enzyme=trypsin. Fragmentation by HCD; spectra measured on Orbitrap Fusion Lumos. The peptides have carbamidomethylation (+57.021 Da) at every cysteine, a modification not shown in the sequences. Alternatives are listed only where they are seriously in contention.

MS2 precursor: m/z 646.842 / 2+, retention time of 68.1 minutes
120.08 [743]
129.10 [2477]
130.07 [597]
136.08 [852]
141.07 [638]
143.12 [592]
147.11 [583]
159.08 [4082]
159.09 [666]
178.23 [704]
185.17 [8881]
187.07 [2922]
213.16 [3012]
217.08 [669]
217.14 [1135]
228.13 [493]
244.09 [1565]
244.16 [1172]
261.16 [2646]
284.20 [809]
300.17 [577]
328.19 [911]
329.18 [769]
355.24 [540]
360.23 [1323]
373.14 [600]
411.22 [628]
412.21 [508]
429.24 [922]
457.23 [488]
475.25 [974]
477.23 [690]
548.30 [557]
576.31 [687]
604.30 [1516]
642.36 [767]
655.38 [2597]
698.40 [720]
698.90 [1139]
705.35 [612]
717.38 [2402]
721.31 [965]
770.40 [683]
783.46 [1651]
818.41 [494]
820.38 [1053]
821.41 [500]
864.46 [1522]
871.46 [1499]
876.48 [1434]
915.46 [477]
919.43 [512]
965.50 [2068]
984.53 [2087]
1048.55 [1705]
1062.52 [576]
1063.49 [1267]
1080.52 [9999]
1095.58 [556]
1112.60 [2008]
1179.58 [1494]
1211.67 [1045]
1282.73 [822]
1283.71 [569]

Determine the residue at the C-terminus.
Asparagine (N).

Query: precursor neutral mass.
1291.669 Da; that is (m/z − 1.00728) times 2.

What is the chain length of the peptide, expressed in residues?
It has 11 residues.

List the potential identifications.
LVDTFLEDVKN (99%)

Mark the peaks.
120.08 (imm(F)), 185.17 (a2), 213.16 (b2), 217.08 (internal DT), 261.16 (y2), 328.19 (b3), 360.23 (y3), 411.22 (b4-H2O), 429.24 (b4), 475.25 (y4), 477.23 (internal DTFL), 576.31 (b5), 604.30 (y5), 717.38 (y6), 864.46 (y7), 915.46 (b8-H2O), 965.50 (y8), 1062.52 (y9-H2O), 1063.49 (y9-NH3), 1080.52 (y9), 1179.58 (y10)

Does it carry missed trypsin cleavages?
It contains 1, located after K10.

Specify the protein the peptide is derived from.
Alpha-1-antiproteinase (SERPINA1, P34955, Bos taurus), residues 148 to 158.